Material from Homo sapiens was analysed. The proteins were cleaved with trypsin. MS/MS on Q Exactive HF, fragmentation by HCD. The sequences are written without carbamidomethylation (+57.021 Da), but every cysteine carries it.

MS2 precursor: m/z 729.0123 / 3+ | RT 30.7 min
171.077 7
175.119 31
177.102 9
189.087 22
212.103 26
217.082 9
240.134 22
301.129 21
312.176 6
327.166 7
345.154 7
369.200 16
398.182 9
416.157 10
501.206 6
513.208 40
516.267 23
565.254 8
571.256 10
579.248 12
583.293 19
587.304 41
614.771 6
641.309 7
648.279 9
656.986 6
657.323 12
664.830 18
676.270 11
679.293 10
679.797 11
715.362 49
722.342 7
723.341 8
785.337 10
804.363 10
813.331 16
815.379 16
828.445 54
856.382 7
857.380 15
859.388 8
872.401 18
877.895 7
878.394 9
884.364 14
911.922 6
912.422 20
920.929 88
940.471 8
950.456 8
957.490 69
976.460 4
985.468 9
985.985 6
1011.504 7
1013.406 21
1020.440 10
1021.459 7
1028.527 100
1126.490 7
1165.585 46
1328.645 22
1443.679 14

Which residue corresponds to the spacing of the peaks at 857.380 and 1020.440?
Measured gap 163.060 versus residue mass 163.063: a match to tyrosine (Y).

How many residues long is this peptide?
Its length is 18 residues.

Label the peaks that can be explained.
y1 = 175.12, a2 = 189.09, PN internal = 212.10, b2 = 217.08, NW internal = 301.13, y2 = 312.18, b3-H2O = 327.17, y3 = 369.20, PNW internal = 398.18, NWD internal = 416.16, YHAE internal = 501.21, PNWD internal = 513.21, y4 = 516.27, b9^2+ = 579.25, y10^2+ = 583.29, y5 = 587.30, b10^2+ = 614.77, y16^3+ = 656.99, y16^3+ 13C = 657.32, y11^2+ = 664.83, PNWDY internal = 676.27, b11^2+ = 679.29, b11^2+ 13C = 679.80, y6 = 715.36, y12^2+ = 722.34, precursor-NH3^3+ = 723.34, PNWDYH internal = 813.33, y13^2+ = 815.38, y7 = 828.45, b7 = 857.38, y14^2+ = 872.40, y15-H2O^2+ = 911.92, y15-NH3^2+ = 912.42, y15^2+ = 920.93, y8-NH3 = 940.47, y8 = 957.49, y16-NH3^2+ = 976.46, y9-NH3 = 1011.50, b8 = 1020.44, y9 = 1028.53, y10 = 1165.59, y11 = 1328.65, y12 = 1443.68

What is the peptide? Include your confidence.
SEKPNWDYHAEIQAFGHR (0.99)